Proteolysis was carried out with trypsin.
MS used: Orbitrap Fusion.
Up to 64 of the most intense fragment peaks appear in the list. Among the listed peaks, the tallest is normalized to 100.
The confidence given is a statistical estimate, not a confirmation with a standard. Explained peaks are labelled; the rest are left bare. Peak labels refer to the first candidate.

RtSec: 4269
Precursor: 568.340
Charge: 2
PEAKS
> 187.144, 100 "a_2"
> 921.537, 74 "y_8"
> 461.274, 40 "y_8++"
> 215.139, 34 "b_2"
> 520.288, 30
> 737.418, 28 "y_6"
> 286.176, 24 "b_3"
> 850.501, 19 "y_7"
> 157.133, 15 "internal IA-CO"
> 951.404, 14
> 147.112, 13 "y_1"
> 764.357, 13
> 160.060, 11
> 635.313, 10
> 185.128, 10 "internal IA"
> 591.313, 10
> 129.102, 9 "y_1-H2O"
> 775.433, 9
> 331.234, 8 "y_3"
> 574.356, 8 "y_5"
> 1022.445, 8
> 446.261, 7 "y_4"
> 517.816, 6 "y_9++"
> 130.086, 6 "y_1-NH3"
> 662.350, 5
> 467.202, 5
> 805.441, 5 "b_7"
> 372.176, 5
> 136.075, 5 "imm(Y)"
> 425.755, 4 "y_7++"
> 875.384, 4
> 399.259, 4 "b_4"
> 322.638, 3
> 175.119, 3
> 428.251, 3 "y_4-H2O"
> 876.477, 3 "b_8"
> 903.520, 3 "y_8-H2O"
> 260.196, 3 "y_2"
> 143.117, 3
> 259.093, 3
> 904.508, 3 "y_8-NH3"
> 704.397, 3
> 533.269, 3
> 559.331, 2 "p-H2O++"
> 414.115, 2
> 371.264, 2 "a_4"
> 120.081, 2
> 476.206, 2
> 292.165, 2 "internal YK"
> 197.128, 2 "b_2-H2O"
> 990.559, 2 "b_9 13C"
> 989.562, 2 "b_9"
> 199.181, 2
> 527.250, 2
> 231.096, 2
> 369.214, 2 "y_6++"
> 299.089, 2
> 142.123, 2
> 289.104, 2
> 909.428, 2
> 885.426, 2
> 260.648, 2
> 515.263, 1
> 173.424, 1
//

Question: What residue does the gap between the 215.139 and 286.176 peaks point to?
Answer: Between the peaks lies a gap of 71.037, matching alanine (A), for which the residue mass is 71.037.

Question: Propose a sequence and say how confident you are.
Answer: TIALYKDALK, probability 99%